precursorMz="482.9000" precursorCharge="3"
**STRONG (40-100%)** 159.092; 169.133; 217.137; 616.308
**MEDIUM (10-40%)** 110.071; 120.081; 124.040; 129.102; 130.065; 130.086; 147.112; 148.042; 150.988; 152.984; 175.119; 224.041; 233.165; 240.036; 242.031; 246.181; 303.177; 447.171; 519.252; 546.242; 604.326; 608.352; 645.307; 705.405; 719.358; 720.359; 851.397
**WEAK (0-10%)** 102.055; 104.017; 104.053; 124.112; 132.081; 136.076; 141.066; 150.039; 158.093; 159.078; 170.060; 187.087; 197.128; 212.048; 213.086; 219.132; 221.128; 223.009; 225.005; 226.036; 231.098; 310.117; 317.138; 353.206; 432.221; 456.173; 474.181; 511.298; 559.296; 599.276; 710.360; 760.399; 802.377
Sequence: N(deam)GHHVVWPSEQR (98%)
PTMs: deamidation on N1
Formula: C63H91N21O19
Calculated mass: 1445.6800 Da
Matched intensity: 27%
Bond coverage: 9 of 11
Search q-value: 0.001
Taxon: Bacillus subtilis
Neutral mass: 1445.678 Da
Stretches of unproven order: N1-H3
Fragment annotation: E immonium = 102.055 | H immonium = 110.071 | y1-NH3 = 158.093 | W immonium = 159.092 | y1 = 175.119 | y2 = 303.177 | b3 = 310.117 | y3 = 432.221 | b4 = 447.171 | y4 = 519.252 | b5 = 546.242 | y5-NH3 = 599.276 | y5 = 616.308 | b6 = 645.307 | y6 = 802.377

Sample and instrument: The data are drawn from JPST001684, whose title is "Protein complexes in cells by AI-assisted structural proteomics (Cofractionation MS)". Sample: Bacillus subtilis subsp. subtilis str. 168. Sample details: strain: 168. Enzyme: trypsin. Measurements were performed with Q Exactive as the instrument.